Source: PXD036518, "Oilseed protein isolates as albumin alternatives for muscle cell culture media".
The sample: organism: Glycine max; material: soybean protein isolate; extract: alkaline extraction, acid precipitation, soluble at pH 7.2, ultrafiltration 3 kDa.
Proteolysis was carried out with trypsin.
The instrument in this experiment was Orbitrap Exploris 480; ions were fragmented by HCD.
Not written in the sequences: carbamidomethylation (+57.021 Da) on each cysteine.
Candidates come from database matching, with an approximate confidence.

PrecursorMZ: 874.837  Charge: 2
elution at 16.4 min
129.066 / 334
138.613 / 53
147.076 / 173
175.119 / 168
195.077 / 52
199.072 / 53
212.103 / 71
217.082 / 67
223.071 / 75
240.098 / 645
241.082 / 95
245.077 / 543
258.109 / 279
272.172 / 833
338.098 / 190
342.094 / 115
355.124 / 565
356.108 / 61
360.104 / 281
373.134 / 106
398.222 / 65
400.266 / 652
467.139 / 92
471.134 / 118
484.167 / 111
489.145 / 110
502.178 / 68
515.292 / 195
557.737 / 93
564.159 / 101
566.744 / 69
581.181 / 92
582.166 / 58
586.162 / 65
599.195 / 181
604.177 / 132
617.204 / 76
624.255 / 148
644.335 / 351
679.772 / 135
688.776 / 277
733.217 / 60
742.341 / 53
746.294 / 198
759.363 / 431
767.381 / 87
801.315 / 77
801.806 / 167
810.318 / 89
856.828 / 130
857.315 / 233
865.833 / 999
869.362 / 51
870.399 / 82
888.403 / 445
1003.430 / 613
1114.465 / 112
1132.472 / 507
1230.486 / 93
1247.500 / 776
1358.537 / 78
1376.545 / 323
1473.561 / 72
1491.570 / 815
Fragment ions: 175.12 y1, 217.08 internal DE-CO, 240.10 b2-H2O, 241.08 b2-NH3, 245.08 internal DE, 258.11 b2, 272.17 y2, 342.09 internal DED-H2O, 355.12 b3-H2O, 356.11 b3-NH3, 360.10 internal DED, 373.13 b3, 400.27 y3, 484.17 b4-H2O, 489.15 internal DEDE, 502.18 b4, 515.29 y4, 557.74 y9-H2O^2, 566.74 y9^2, 599.20 b5-H2O, 617.20 b5, 624.26 y10^2, 644.34 y5, 679.77 y11-H2O^2, 688.78 y11^2, 742.34 y6-NH3, 746.29 y12^2, 759.36 y6, 801.32 y13-H2O^2, 801.81 y13-NH3^2, 810.32 y13^2, 865.83 p-H2O^2, 870.40 y7-H2O, 888.40 y7, 1003.43 y8, 1114.47 y9-H2O, 1132.47 y9, 1230.49 y10-NH3, 1247.50 y10, 1358.54 y11-H2O, 1376.55 y11, 1473.56 y12-H2O, 1491.57 y12
ID: EQDEDEDEDEDKPR (confident, 99%)
PTMs: none | Elemental formula: C67H101N19O36 | Intensity explained: 84% | Backbone bonds with an ion: 13 of 13 | Measured neutral mass: 1747.659 Da